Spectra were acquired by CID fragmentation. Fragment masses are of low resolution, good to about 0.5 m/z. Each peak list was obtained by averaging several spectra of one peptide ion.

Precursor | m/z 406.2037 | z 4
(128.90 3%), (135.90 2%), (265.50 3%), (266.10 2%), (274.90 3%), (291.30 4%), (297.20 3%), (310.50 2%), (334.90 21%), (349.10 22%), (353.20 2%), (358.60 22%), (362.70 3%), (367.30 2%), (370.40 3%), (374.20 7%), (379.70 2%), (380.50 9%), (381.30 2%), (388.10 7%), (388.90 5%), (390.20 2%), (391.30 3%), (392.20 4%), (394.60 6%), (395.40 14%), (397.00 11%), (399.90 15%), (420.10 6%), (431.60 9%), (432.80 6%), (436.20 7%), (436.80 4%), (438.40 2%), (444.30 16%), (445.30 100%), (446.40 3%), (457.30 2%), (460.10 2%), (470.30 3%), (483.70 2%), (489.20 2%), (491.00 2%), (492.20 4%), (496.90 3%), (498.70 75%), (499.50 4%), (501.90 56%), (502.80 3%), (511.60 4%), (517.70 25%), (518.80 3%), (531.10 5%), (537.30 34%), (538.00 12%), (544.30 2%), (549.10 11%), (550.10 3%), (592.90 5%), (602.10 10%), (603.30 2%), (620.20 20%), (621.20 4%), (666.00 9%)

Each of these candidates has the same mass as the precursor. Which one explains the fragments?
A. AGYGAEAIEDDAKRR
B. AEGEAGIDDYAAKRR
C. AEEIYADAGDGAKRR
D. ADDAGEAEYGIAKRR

The answer is A. How many b and y ions match? 19 for A, 4 for B, 5 for C and 4 for D.

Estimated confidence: 0.99
What each peak is: 445.30 -> y7++; 498.70 -> y13+++; 501.90 -> y8++; 537.30 -> y9++; 517.70 -> y14+++; 349.10 -> b4; 334.90 -> y8+++; 620.20 -> b7; 444.30 -> y12+++; 549.10 -> b6; 602.10 -> y10++ or b7-H2O; 431.60 -> b9++; 666.00 -> y12++; 420.10 -> b5; 621.20 -> b7 M+1; 550.10 -> b6 M+1; 128.90 -> b2